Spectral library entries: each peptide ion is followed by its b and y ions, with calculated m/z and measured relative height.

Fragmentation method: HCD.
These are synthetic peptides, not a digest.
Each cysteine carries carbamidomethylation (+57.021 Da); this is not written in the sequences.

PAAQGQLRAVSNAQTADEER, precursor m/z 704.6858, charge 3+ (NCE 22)
169.10 20 b(2)
304.16 10 y(2)
368.19 20 b(4)
433.20 10 y(3)
447.25 10 b(9)^2
496.79 50 b(10)^2
540.30 10 b(11)^2
597.32 20 b(12)^2
619.27 20 y(5)
632.84 50 b(13)^2
696.87 40 b(14)^2
720.32 40 y(6)
723.85 10 y(13)^2
747.39 20 b(15)^2
840.43 20 b(17)^2
848.37 20 y(7)
872.93 60 y(16)^2
919.41 10 y(8)
936.96 40 y(17)^2
972.48 100 y(18)^2
1008.00 30 y(19)^2
1120.49 20 y(10)

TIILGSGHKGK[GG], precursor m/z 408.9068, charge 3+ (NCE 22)
215.14 18 b(2)
328.22 3 b(3)
364.20 2 y(6)^2
392.71 19 y(7)^2
446.27 2 y(3)
449.25 34 y(8)^2
505.79 100 y(9)^2
562.33 4 y(10)^2
583.33 1 y(4)
640.35 2 y(5)
727.38 2 y(6)
784.41 18 y(7)
897.49 2 y(8)

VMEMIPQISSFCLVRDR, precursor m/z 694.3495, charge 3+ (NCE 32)
175.12 9 y(1)
231.12 12 b(2)
360.16 17 b(3)
491.20 5 b(4)
570.28 2 y(9)^2
626.83 2 y(10)^2
690.86 2 y(11)^2
739.38 100 y(12)^2
795.92 14 y(13)^2
861.44 15 y(14)^2
925.97 34 y(15)^2
991.49 6 y(16)^2

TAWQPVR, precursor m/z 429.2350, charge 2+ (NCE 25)
173.09 29 b(2)
175.12 6 y(1)
343.19 41 y(5)^2
359.17 8 b(3)
371.24 84 y(3)
378.71 2 y(6)^2
487.23 4 b(4)
499.30 46 y(4)
685.38 100 y(5)
756.42 8 y(6)

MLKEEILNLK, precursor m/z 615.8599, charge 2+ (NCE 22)
493.80 100 y(8)^2
550.34 14 y(9)^2
858.49 43 y(7)
986.59 29 y(8)

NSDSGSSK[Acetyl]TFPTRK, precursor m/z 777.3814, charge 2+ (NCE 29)
147.11 5 y(1)
202.08 32 b(2)
303.21 5 y(2)
317.11 14 b(3)
404.14 10 b(4)
404.26 5 y(3)
461.16 2 b(5)
501.31 100 y(4)
503.79 2 y(8)^2
547.30 6 y(9)^2
548.19 4 b(6)
575.81 10 y(10)^2
619.33 61 y(11)^2
635.23 1 b(7)
648.38 40 y(5)
676.84 37 y(12)^2
720.36 39 y(13)^2
749.43 50 y(6)
805.33 2 b(8)
906.38 4 b(9)
919.54 20 y(7)
1006.57 34 y(8)
1053.45 5 b(10)
1093.60 24 y(9)
1150.62 41 y(10)
1237.65 41 y(11)
1352.68 26 y(12)

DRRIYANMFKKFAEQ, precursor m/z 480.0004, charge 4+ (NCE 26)
147.08 32 y(1)
445.24 16 b(7)^2
475.26 12 b(11)^3
510.76 12 b(8)^2
547.96 16 b(13)^3
584.29 8 b(9)^2
590.98 100 b(14)^3
648.34 4 b(10)^2
750.41 4 y(6)

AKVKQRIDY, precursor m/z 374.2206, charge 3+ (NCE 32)
182.08 56 y(1)
200.14 37 b(2)
297.11 18 y(2)
299.21 21 b(3)
356.23 18 b(6)^2
411.73 31 y(6)^2
461.26 20 y(7)^2
470.29 23 b(8)^2
525.31 18 y(8)^2
566.29 25 y(4)
694.35 100 y(5)
822.45 79 y(6)
921.52 31 y(7)